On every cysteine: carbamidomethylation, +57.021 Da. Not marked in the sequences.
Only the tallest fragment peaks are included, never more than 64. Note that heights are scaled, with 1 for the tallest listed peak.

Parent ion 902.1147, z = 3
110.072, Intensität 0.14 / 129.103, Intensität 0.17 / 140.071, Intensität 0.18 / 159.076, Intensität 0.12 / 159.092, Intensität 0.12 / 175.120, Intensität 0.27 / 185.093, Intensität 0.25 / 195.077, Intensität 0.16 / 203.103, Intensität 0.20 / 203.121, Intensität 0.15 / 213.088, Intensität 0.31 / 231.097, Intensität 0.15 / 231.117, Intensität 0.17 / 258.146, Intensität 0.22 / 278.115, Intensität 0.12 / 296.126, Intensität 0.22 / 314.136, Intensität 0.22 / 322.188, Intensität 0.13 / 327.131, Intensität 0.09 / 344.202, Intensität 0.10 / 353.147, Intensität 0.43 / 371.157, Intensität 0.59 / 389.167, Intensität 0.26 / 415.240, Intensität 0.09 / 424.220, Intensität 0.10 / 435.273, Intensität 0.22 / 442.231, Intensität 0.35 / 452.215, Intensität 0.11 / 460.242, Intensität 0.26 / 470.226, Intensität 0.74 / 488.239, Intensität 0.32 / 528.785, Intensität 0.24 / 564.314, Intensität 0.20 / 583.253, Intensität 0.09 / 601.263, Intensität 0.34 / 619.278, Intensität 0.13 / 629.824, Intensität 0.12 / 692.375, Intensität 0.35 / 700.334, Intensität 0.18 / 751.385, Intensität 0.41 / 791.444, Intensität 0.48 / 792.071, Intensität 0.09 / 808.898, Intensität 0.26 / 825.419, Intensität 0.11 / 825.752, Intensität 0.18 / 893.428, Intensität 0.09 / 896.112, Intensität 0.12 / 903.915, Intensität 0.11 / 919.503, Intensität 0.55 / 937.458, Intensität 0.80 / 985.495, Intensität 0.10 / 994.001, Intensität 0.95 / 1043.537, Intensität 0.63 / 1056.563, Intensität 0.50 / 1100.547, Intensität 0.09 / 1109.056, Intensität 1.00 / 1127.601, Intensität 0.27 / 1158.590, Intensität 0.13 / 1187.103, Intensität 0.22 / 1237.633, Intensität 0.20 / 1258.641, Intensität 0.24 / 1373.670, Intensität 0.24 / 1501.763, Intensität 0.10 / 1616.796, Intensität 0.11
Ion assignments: y1 175.120; y2 322.188; y3 435.273; y4 564.314; y5 692.375; y6 791.444; y7 919.503; y8 1056.563; y8(2+) 528.785; y9 1127.601; y10 1258.641; y10(2+) 629.824; y11 1373.670; y12 1501.763; y12(2+) 751.385; y13 1616.796; y13(2+) 808.898; y15(2+) 937.458; y16(2+) 994.001; y17(2+) 1043.537; y18(2+) 1109.056; y19(2+) 1158.590; y20(2+) 1187.103; y21(2+) 1237.633; y21(3+) 825.419; b2 231.097; b4 389.167; b5 488.239; b6 619.278; b16(2+) 893.428; y16-NH3(2+) 985.495; y18-NH3(2+) 1100.547; b2-H2O 213.088; b3-H2O 314.136; b4-H2O 371.157; b5-H2O 470.226; b6-H2O 601.263; b7-H2O 700.334; a2 203.103; a5 460.242; prec-H2O(3+) 896.112; int TG 159.076; int VM-CO 203.121; int VM 231.117; int TGV 258.146; int MVL 344.202; int MVLA 415.240; immonium H 110.072; immonium W 159.092; y21(3+) M+1 825.752
What it could be:
1. ETTGVMVLAWDKDMAHQVQELFR | secure
Modified residues: none
Calculated mass: 2703.3149 Da
Error: +2.7 ppm
Protein match: Pseudouridylate synthase RPUSD4, mitochondrial (RPUSD4, Q96CM3)
Protein positions: 155-177
Species: Homo sapiens
Order not fixed by the main ion series: E1-T2, A9-W10

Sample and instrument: The specimen is from Homo sapiens. Enzyme: trypsin. Tandem mass spectra were obtained by HCD.